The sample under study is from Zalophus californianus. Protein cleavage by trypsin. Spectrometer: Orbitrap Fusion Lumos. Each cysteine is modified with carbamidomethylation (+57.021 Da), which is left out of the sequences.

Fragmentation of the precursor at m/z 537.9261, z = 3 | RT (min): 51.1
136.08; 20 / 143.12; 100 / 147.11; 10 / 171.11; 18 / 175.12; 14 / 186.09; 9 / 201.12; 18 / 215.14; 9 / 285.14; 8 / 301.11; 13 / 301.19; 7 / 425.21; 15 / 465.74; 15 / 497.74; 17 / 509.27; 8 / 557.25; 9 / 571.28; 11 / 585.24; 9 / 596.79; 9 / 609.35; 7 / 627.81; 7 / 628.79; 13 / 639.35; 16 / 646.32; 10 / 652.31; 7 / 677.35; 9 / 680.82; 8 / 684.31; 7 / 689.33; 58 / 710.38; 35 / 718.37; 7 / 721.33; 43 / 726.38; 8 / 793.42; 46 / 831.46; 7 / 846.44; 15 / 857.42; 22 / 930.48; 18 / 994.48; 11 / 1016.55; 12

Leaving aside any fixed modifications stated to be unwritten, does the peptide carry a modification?
Yes, the following: oxidation on M8.

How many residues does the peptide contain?
14 residues.

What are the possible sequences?
GLGQDFHM(+15.99)ATLYSR, 0.99

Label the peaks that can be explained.
Imm-Y 136.08
a2 143.12
b2 171.11
y1 175.12
internal GQ 186.09
internal TL 215.14
internal FH 285.14
internal GQD 301.11
y3 425.21
y8-CH4SO(2+) 465.74
y8(2+) 497.74
y9(2+) 571.28
y10-CH4SO(2+) 596.79
y10(2+) 628.79
y5 639.35
y11-NH3(2+) 684.31
y12-CH4SO(2+) 689.33
y6 710.38
y12(2+) 721.33
y7-CH4SO 793.42
y7 857.42
y8-CH4SO 930.48
y8 994.48

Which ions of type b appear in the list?
b2.

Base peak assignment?
Peak at m/z 143.12, assigned a2: the first 2 residues (GL), charge 1+, minus CO.

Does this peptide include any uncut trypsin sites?
Zero missed sites.

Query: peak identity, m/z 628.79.
Identity of m/z 628.79: y10(2+) - the last 10 residues (DFHMATLYSR), charge 2+.